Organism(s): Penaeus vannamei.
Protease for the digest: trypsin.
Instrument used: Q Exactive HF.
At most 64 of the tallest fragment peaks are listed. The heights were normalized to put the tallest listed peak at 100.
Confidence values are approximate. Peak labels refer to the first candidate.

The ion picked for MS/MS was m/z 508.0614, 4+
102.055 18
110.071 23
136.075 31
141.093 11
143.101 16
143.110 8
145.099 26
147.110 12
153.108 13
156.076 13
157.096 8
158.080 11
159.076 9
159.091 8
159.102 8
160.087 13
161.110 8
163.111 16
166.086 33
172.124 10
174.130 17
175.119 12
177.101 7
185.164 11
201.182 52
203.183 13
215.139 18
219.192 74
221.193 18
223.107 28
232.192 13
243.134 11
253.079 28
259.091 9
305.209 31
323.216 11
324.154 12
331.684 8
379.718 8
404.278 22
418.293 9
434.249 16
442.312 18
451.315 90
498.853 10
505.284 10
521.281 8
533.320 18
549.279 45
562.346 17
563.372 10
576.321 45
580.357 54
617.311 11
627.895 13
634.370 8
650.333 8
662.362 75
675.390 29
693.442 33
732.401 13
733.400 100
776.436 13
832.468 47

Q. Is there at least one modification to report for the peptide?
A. Yep: an iTRAQ 8-plex tag on the N-terminus, an iTRAQ 8-plex tag on K8 and an iTRAQ 8-plex tag on K9.

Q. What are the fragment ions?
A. E immonium (102.055); cleaved tag (305.209); b1 (404.278); y2^2+ (442.312); y1 (451.315); y3^2+ (498.853); b2 (533.320); y4^2+ (563.372); y5^2+ (627.895); a3 (634.370); b3 (662.362)

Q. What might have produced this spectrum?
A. [+304.2054]-VEEIEEIK[+304.2054]K[+304.2054]
Probability: 99%

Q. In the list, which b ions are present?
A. b1, b2 and b3.

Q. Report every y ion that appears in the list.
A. y1, y2, y3, y4 and y5.

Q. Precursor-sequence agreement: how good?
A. m/z calculated: 508.0631. Resulting error: -3.4 ppm.